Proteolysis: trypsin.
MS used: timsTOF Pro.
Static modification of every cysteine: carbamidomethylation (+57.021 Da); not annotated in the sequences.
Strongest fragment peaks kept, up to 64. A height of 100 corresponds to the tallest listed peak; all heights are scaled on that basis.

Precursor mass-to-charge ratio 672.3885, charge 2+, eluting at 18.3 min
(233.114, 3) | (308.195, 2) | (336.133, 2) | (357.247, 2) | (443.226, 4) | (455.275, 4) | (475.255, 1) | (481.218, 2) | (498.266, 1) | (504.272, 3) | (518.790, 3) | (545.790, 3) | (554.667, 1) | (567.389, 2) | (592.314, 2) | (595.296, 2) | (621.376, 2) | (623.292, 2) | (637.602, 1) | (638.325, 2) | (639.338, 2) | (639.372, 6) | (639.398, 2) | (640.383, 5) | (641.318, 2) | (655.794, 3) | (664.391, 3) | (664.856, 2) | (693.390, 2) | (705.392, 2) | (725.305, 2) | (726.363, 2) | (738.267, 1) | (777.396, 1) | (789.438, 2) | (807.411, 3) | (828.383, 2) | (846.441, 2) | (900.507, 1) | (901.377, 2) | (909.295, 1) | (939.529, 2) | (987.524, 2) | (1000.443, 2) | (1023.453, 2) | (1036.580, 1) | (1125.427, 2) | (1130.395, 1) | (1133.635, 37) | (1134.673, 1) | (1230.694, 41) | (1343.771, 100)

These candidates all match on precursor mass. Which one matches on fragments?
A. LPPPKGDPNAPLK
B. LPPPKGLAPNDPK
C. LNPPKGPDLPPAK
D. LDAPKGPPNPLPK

A, peptide LPPPKGDPNAPLK.

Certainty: 99%
Assigned peaks: [(308.195, "b(3)"), (357.247, "y(3)"), (518.790, "y(10)++"), (639.372, "y(6)"), (705.392, "b(7)"), (939.529, "y(9)"), (987.524, "b(10)"), (1036.580, "y(10)"), (1133.635, "y(11)"), (1230.694, "y(12)"), (1343.771, "p")]